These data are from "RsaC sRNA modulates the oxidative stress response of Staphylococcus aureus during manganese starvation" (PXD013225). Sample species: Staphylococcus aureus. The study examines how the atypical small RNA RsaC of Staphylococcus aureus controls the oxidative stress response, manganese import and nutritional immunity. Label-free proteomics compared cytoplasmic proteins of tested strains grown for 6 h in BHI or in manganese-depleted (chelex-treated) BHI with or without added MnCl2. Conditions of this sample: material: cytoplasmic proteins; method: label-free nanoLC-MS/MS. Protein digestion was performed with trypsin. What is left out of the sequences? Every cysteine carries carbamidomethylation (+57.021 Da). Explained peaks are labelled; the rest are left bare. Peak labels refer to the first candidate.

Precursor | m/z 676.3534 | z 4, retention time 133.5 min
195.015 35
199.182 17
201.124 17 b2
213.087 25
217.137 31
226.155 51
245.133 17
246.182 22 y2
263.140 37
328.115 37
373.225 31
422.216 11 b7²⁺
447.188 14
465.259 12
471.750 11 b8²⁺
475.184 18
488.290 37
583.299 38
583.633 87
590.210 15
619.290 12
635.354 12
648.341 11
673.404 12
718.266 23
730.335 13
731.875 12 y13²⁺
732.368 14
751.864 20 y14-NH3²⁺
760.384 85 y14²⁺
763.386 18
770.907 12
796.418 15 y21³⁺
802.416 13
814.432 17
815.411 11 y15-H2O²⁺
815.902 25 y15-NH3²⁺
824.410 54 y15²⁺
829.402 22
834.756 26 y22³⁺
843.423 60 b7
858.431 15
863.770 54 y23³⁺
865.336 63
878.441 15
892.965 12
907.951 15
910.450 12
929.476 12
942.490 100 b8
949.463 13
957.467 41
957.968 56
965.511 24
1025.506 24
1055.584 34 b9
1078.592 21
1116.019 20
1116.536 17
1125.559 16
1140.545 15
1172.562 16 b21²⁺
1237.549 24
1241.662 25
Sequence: ISDERIEVIQGGSDRNDTIMNIVK
Estimated confidence: 90%
PTMs: none
Cleavages seen: 10 of 23
From protein: Ribitol-5-phosphate cytidylyltransferase 1 (tarI1, Q99WW8)
Order not shown by the fragments: E4-E7, G12-N21, V23-K24